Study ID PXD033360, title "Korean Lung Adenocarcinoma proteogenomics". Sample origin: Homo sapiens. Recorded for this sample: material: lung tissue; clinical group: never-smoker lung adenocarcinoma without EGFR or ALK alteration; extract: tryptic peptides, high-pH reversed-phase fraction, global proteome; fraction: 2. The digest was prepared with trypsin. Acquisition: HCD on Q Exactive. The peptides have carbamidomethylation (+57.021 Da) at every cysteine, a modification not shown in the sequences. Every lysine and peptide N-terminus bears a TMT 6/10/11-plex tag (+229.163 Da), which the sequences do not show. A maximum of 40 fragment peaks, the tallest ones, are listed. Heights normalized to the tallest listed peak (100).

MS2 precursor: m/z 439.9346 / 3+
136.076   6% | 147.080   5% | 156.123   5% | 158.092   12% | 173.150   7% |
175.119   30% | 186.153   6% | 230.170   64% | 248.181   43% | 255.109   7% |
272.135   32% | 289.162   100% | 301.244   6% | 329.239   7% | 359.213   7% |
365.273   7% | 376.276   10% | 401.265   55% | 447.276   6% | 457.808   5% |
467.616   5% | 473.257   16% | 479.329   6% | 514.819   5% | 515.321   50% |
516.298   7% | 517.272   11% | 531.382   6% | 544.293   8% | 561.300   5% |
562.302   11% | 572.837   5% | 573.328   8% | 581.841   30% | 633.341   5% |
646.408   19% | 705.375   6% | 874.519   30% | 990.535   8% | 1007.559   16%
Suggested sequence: VKDLDNR [98%]
PTMs: only the fixed ones
Theoretical neutral mass: 1316.7818 Da
Precursor neutral mass: 1316.782 Da
Residues whose order the peaks leave open: K2-D3
Fragment annotation:
- 175.119: y1
- 289.162: y2
- 517.272: y4
- 329.239: b1
- 401.265: b3++
- 457.808: b4++
- 515.321: b5++
- 158.092: y1-NH3
- 272.135: y2-NH3
- 301.244: a1
- 230.170: cleaved tag